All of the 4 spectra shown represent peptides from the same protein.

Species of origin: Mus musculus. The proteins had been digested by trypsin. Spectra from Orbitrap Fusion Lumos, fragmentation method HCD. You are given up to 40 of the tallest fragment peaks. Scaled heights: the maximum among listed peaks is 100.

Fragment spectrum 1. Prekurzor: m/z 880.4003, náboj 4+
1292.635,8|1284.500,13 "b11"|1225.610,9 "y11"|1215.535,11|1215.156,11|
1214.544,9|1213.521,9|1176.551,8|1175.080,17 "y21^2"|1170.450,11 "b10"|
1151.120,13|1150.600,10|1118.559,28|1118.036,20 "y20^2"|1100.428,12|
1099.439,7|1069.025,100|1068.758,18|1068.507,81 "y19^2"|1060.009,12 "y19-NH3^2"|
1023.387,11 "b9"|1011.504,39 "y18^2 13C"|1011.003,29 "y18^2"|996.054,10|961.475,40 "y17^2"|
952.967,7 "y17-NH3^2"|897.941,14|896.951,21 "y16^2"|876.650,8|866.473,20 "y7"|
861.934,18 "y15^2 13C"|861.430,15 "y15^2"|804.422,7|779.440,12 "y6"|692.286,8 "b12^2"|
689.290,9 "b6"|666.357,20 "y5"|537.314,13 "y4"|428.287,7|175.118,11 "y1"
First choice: AKDVC(+57.02)DSC(+57.02)SFNVDVEAPRQDSSGQSLESFKR, near certain, 99%

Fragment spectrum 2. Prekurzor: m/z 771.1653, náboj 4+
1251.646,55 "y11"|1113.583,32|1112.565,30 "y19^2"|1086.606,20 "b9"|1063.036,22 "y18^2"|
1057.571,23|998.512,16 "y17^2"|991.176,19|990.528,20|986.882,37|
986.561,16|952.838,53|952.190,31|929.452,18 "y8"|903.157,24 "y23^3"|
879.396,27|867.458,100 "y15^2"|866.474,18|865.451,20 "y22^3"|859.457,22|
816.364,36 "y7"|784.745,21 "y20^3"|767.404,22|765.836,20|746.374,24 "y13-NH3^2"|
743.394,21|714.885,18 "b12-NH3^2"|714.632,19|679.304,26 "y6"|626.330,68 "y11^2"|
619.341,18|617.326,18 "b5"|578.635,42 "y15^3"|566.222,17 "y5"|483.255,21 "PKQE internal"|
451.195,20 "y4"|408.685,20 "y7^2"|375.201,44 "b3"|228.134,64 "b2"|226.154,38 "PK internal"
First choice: LNFLEIKVEYVPKQEPPKIHLDC(+57.02)SGK, near certain, 99%

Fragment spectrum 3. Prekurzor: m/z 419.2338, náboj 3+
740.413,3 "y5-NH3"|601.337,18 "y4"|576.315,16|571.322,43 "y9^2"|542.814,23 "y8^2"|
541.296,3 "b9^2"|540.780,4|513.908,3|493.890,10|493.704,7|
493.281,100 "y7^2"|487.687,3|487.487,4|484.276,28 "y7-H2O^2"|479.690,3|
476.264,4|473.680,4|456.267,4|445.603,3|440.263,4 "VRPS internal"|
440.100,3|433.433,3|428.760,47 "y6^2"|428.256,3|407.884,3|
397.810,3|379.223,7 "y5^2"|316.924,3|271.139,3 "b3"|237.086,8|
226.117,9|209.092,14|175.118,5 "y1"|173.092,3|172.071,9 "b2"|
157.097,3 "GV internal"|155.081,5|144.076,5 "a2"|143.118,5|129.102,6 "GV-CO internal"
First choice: NGVEVRPSK(+114.04)R, near certain, 99%

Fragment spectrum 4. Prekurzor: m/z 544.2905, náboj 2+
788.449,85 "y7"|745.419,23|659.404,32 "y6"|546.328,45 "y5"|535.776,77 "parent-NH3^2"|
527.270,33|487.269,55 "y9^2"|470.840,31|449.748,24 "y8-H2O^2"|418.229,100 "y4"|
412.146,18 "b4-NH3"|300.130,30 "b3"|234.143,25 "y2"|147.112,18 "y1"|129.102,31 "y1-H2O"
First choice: NGQEIKPSSK, near certain, 99%

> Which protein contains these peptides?
Myosin-binding protein C, fast-type (Mybpc2, Q5XKE0).

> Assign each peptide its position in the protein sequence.
AKDVCDSCSFNVDVEAPRQDSSGQSLESFKR (136-166), NGQEIKPSSK (287-296), NGVEVRPSKR (469-478), LNFLEIKVEYVPKQEPPKIHLDCSGK (518-543).

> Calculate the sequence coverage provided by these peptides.
The peptides include 77 of the 1136 residues of the protein (7%).